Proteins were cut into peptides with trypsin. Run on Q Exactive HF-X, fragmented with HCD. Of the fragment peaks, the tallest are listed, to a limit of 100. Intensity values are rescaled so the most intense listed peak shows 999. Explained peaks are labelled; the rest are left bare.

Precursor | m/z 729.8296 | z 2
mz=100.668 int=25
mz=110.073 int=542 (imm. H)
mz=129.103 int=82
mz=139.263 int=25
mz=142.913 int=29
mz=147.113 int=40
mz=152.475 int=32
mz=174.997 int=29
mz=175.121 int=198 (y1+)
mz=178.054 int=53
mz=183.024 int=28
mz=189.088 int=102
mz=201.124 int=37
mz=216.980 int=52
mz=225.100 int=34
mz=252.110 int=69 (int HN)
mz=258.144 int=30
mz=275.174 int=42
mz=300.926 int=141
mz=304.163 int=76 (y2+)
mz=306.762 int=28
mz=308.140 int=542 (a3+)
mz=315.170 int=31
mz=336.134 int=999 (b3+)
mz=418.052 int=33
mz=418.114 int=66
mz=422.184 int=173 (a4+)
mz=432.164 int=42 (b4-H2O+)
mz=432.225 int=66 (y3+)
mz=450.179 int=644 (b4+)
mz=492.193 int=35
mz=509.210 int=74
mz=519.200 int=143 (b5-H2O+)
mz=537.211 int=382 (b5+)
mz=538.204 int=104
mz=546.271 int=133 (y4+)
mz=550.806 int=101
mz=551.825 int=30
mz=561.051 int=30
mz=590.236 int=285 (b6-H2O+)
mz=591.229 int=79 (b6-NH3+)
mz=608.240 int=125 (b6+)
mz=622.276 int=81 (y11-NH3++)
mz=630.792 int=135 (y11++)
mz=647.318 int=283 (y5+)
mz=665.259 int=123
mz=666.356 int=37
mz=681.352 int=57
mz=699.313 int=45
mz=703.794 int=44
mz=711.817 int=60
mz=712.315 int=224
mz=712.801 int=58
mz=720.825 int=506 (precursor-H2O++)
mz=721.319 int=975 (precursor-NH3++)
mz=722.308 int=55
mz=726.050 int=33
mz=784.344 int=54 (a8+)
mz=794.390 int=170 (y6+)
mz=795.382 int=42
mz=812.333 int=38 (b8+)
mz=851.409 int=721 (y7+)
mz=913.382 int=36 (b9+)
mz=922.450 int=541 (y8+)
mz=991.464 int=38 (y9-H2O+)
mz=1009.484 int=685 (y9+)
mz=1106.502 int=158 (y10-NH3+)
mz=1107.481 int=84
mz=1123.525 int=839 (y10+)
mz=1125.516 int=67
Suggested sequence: TN(-17.03)HNSAGFTNQER
Posterior probability: 0.70